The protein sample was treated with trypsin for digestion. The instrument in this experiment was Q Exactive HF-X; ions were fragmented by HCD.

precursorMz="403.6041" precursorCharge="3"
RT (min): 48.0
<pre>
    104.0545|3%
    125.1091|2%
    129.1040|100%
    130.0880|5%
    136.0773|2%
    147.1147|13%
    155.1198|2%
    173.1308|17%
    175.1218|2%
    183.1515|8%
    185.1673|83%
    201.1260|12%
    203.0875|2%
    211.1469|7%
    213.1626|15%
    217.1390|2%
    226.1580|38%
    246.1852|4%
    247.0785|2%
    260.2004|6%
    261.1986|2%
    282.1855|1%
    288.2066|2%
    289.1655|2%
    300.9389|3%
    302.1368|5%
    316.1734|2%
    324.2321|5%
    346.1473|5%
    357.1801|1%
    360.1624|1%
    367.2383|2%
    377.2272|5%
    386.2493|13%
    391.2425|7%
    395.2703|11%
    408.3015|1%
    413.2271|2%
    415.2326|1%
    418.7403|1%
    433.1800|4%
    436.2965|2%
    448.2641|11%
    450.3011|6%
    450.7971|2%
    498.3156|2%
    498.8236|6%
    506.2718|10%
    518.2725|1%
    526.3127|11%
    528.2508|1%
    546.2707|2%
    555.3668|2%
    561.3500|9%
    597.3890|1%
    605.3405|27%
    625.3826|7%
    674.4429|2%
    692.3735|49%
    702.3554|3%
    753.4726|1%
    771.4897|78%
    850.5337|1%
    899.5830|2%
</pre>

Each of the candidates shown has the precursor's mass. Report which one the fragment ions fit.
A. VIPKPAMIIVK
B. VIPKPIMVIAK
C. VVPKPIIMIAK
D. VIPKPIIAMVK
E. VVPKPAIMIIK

VIPKPIIAMVK, listed as D.

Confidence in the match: 99%
Marked peaks: imm(M) 104.0545, y1-H2O 129.1040, y1-NH3 130.0880, y1 147.1147, a2 185.1673, b4-NH3++ 211.1469, b2 213.1626, y2 246.1852, internal IAM 316.1734, internal PII 324.2321, y3 377.2272, y7++ 386.2493, internal PIIA 395.2703, internal IPKP 436.2965, y4 448.2641, y8++ 450.3011, y9++ 498.8236, internal PIIAM 526.3127, y10++ 555.3668, y5 561.3500, internal PIIAMV 625.3826, y7 771.4897, y8 899.5830